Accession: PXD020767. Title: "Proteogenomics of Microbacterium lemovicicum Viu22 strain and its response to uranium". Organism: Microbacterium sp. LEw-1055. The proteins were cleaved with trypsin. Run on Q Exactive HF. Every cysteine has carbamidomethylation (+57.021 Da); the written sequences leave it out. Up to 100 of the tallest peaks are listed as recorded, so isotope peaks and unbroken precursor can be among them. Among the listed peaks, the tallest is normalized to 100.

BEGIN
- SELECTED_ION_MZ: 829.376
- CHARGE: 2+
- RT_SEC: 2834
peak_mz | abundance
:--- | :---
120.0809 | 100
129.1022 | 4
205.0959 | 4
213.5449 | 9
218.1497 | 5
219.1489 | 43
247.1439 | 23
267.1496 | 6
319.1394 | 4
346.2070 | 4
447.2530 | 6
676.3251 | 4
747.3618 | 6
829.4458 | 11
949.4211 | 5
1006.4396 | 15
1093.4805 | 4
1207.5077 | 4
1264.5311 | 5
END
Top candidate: VFFGNSGSDANDTQAK
Assignment confidence: high
Molecular formula: C70H104N20O27
Theoretical neutral mass: 1656.7380 Da
Intensity explained: 90%
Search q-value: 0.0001
Order taken from the database: V1-F2, S8-D9, N11-D12, A15-K16
Fragment assignments:
  120.0809 Imm-F
  129.1022 y1-H2O
  205.0959 FG internal
  218.1497 y2
  219.1489 a2
  247.1439 b2
  319.1394 FGN internal
  346.2070 y3
  447.2530 y4
  676.3251 y6
  747.3618 y7
  949.4211 y9
  1006.4396 y10
  1093.4805 y11
  1207.5077 y12
  1264.5311 y13